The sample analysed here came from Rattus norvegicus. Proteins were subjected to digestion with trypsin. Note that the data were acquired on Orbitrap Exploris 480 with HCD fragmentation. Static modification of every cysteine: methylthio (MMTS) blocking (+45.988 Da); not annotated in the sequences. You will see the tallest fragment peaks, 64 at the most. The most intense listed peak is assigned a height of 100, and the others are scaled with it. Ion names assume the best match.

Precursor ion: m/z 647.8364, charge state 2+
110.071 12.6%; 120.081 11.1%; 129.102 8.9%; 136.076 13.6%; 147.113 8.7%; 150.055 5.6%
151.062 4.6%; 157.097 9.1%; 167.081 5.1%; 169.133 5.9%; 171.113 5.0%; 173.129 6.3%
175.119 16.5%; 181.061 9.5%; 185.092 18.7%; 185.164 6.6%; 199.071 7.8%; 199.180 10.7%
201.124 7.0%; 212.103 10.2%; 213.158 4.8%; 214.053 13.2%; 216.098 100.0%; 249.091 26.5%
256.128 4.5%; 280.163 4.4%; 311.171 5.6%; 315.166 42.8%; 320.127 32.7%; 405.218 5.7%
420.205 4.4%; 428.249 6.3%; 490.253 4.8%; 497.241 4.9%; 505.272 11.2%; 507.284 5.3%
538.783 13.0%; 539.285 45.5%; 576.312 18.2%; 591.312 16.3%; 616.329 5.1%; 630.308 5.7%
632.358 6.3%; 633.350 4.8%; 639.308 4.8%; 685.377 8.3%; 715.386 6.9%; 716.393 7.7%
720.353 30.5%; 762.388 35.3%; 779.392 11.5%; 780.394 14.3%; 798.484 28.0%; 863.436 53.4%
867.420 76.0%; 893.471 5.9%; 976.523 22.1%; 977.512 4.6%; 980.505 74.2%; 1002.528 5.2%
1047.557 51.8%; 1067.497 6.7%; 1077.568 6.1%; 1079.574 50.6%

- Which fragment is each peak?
  120.081 -> Imm-F, 175.119 -> y1, 185.164 -> int VL-CO, 199.071 -> b2-NH3, 213.158 -> int VL, 216.098 -> b2, 315.166 -> b3, 428.249 -> b4, 591.312 -> y5, 720.353 -> y6, 867.420 -> y7, 980.505 -> y8, 1079.574 -> y9

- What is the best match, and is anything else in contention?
  SQVLFETEVSR
How sure: high
Also possible: nothing close

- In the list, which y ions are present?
  y1, y5, y6, y7, y8 and y9.

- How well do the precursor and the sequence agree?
  The deviation from the calculated m/z of 647.8355 is +1.4 ppm.

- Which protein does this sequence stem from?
  Heat shock 70 kDa protein 13 (Hspa13, O35162), residues 357 to 367.